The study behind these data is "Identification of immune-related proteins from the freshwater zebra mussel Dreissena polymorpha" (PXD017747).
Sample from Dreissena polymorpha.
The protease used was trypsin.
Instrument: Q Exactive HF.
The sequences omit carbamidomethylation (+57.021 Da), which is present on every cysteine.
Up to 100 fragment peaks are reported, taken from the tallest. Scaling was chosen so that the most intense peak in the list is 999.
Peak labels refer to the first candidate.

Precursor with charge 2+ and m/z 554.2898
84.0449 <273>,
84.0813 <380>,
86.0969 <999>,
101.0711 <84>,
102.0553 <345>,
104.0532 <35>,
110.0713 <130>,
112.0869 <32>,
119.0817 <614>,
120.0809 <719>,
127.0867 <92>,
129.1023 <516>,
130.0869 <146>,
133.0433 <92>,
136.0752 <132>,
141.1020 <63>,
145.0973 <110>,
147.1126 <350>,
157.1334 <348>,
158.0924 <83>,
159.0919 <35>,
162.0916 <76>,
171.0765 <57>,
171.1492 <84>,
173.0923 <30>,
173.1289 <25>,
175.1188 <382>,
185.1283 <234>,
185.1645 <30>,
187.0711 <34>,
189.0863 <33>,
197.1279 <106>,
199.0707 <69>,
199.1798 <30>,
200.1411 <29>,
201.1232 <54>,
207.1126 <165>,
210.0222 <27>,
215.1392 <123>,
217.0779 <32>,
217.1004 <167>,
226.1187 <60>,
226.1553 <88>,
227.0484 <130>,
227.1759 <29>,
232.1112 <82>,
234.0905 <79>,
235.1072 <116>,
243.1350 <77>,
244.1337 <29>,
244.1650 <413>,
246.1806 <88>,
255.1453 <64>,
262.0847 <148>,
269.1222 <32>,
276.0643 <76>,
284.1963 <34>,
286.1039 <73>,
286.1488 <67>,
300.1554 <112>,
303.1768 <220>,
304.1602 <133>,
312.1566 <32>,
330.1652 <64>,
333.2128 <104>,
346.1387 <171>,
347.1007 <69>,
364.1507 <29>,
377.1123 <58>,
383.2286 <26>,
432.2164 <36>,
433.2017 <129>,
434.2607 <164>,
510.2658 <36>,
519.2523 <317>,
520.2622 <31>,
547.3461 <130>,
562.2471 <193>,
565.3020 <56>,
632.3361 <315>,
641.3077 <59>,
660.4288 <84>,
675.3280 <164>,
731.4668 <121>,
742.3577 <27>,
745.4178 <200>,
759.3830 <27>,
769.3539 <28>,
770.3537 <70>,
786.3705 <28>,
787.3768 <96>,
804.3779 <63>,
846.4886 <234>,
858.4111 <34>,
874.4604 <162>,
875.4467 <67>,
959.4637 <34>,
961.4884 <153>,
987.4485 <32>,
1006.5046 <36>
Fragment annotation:
84.0813	K-NH3 immonium
86.0969	L/I immonium
129.1023	y1-H2O
130.0869	y1-NH3
133.0433	C(cam) immonium
147.1126	y1
234.0905	a2
246.1806	y2
262.0847	b2
300.1554	int DAL
333.2128	y3
347.1007	int CDA
377.1123	b3
434.2607	y4
547.3461	y5
660.4288	y6
731.4668	y7
846.4886	y8
First choice: TCDALLTSVK
Estimated probability: 0.99
Alternatives: n/a
Mods: only the fixed ones | Theoretical neutral mass: 1106.5642 Da | Precursor mass error: +0.8 ppm | Cleavages seen: 8 of 9 | Source protein: proton-translocating NAD(P)(+) transhydrogenase (DPMN_022561, A0A9D4SBT4) | Organism: Dreissena polymorpha | Observed mass: 1106.565 Da | Order taken from the database: T1-C2
Likely interfering peptide: QLREMEAELEEER (3+), giving y1 175.1188, y2 304.1602, y3 433.2017, y4 562.2471, y5 675.3280, b6 787.3768, y6 804.3779, b7 858.4111, b8 987.4485